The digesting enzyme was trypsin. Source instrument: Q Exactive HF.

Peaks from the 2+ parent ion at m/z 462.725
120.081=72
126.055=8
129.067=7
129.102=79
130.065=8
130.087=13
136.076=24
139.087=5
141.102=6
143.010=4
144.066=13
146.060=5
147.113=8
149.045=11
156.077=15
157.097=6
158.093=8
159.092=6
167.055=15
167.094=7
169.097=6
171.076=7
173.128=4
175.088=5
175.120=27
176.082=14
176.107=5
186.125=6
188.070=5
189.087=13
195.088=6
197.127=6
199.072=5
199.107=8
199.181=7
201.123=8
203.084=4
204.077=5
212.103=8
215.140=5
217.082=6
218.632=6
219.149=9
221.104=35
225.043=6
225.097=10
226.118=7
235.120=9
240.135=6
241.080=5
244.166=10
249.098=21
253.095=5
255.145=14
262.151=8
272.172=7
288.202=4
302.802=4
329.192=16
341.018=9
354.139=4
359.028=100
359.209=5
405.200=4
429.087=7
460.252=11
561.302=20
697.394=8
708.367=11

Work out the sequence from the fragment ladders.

The precursor has m/z 462.725 and charge 2+, which gives a neutral mass of 923.435 Da.

y fragments, read from the C-terminus, starting with one water and one proton (19.018):
y1 175.120: +156.102 = R
y2 272.172: +97.052 = P
y3 359.209: +87.037 = S
y4 460.252: +101.043 = T
y5 561.302: +101.050 = T
y6 708.367: +147.065 = F
Remaining mass between the last y ion and MH+: 216.08 = a gap consistent with C + L/I, or D + T, or E + S

From these steps alone: (216.08 Da)FTTSPR.

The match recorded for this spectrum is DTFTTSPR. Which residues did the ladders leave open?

216.08 Da is DT, whose residues add up to 216.075.
The whole peptide comes to 923.435 Da, against 923.435 measured.

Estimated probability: 99%
Ion assignments: F immonium 120.081; y1-NH3 158.093; y1 175.120; a2 189.087; b2-H2O 199.072; b2 217.082; y2-NH3 255.145; y2 272.172; y3 359.209; y4 460.252; y5 561.302; y6 708.367